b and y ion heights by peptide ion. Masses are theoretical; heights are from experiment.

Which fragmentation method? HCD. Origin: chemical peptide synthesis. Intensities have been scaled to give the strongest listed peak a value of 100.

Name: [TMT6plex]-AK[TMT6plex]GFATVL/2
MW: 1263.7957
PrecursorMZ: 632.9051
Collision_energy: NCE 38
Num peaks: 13
132.102 2 y1
231.170 5 y2
301.207 4 b1
431.781 25 b4^2+
467.300 48 b5^2+
517.824 100 b6^2+
567.358 30 b7^2+
658.465 1 b2
715.487 1 b3
862.555 2 b4
933.592 3 b5
964.603 2 y7
1034.640 3 b6

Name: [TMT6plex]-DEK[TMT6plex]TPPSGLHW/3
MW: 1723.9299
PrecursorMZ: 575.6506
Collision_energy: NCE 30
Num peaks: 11
205.097 6 y1
342.156 27 y2
345.197 6 b1
416.252 2 b3^2+
466.776 12 b4^2+
474.240 2 b2
607.345 6 b7^2+
635.856 55 b8^2+
692.398 100 b9^2+
760.927 4 b10^2+
932.545 2 b4

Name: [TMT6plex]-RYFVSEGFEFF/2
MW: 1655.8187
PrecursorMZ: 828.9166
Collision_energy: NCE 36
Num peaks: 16
166.086 27 y1
313.155 25 y2
386.271 9 b1
441.755 7 b5^2+
506.277 25 b6^2+
534.787 68 b7^2+
608.322 47 b8^2+
672.843 100 b9^2+
696.403 8 b3
746.377 11 b10^2+
795.471 9 b4
882.503 8 b5
1011.546 25 b6
1068.568 58 b7
1215.636 23 b8
1344.679 44 b9

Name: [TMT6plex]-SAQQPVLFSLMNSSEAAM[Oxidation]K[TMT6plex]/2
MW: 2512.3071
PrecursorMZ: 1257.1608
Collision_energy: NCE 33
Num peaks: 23
317.202 11 b1
376.276 27 y1
388.239 14 b2
516.298 39 b3
523.311 10 y2
594.348 8 y3
644.357 100 b4
665.385 9 y4
741.409 7 b5
840.478 30 b6
881.460 4 y6
953.562 30 b7
968.492 8 y7
1082.535 7 y8
1100.630 19 b8
1187.662 9 b9
1213.575 10 y9
1300.746 8 b10
1413.692 10 y11
1431.787 7 b11
1560.760 7 y12
1673.844 5 y13
1869.965 4 y15

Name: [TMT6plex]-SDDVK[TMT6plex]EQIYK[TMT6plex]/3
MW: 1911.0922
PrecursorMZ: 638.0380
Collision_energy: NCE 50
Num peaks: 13
317.202 11 b1
376.276 35 y1
432.229 36 b2
502.295 6 b5^2+
539.339 31 y2
547.256 100 b3
566.816 9 b6^2+
630.845 6 b7^2+
646.325 18 b4
652.423 9 y3
687.387 1 b8^2+
780.482 4 y4
909.524 2 y5

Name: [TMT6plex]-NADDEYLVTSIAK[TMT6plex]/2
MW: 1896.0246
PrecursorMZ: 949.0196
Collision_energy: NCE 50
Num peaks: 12
344.213 53 b1
376.276 18 y1
415.250 17 b2
447.313 13 y2
530.277 42 b3
560.397 2 y3
645.304 100 b4
647.429 2 y4
748.477 2 y5
774.347 53 b5
937.410 16 b6
1050.494 4 b7

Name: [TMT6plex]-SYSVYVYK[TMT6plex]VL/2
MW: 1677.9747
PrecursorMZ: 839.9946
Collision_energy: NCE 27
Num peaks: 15
317.202 13 b1
480.266 12 b2
567.298 9 b3
588.428 9 y3
666.366 16 b4
724.913 61 b8^2+
751.492 18 y4
774.447 100 b9^2+
829.429 15 b5
850.560 12 y5
928.498 16 b6
1013.623 19 y6
1091.561 5 b7
1112.692 4 y7
1362.787 6 y9